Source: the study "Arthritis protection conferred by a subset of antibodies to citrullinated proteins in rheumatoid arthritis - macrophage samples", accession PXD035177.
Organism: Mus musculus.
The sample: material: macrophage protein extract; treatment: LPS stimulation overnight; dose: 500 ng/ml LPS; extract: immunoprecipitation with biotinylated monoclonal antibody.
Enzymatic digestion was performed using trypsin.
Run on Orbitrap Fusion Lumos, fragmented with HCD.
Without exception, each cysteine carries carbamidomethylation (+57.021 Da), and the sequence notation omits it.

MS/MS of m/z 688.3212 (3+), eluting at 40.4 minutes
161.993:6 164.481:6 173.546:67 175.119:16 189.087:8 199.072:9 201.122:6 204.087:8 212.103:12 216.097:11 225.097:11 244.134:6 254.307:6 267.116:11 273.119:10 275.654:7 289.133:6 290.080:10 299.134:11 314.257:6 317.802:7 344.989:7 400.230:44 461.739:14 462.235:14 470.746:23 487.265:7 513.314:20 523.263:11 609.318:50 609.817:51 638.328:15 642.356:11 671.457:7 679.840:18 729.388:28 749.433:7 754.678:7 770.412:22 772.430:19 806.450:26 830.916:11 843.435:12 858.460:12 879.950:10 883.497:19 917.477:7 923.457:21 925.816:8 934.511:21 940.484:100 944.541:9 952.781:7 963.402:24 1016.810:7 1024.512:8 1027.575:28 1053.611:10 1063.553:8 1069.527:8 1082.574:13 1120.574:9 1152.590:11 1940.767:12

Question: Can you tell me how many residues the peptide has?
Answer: 17 residues long.

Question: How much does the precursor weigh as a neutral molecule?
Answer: M = (m/z − 1.00728) × 3 = 2061.942 Da.

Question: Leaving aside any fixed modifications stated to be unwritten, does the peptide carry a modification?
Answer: The answer is no.

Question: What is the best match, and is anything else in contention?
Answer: LSVNYEQCEPNSELPQR
Match probability: 99%

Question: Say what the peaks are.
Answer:
* 175.119 = y1
* 201.122 = b2
* 299.134 = int(PNS)
* 400.230 = y3
* 461.739 = y8-H2O²⁺
* 462.235 = y8-NH3²⁺
* 470.746 = y8²⁺
* 513.314 = y4
* 642.356 = y5
* 729.388 = y6
* 843.435 = y7
* 923.457 = y8-NH3
* 940.484 = y8
* 1069.527 = y9

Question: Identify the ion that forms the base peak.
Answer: m/z 940.484 represents y8, namely the last 8 residues (PNSELPQR), charge 1+.